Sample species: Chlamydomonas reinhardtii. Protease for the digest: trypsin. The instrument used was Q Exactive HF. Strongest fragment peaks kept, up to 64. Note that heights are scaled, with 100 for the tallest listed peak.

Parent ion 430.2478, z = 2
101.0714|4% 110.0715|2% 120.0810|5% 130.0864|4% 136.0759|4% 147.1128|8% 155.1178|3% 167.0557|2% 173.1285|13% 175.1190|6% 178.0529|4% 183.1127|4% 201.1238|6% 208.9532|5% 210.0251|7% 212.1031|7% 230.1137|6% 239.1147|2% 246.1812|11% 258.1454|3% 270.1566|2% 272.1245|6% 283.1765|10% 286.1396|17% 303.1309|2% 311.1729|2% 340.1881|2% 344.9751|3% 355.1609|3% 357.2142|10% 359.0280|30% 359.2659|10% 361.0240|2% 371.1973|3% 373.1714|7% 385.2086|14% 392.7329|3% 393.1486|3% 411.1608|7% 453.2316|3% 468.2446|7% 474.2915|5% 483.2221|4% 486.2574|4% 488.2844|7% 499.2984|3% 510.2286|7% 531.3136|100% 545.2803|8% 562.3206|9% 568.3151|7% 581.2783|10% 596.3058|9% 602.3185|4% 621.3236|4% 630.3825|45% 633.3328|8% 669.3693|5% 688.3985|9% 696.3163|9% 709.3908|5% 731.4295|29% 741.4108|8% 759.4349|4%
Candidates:
#1 GATVGDIVK (99%)
Modified residues: none
Theoretical neutral mass: 858.4811 Da
Matched intensity: 59%
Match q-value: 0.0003
Source protein: CR057 protein (CHLRE_03g172300v5, Q84X74)
Location: 293-301
Taxon: Chlamydomonas reinhardtii
Order not fixed by the main ion series: G1-A2
Fragment ions:
147.11 y1
246.18 y2
359.27 y3
474.29 y4
531.31 y5
630.38 y6
731.43 y7
230.11 b3
130.09 y1-NH3
357.21 y7-H2O^2
392.73 y8-H2O^2
212.10 b3-H2O
311.17 b4-H2O
483.22 b6-H2O
596.31 b7-H2O
101.07 a2
173.13 internal TV-CO
183.11 internal TV-H2O
201.12 internal TV
258.15 internal TVG
272.12 internal VGD
286.14 internal GDI
373.17 internal TVGD
385.21 internal VGDI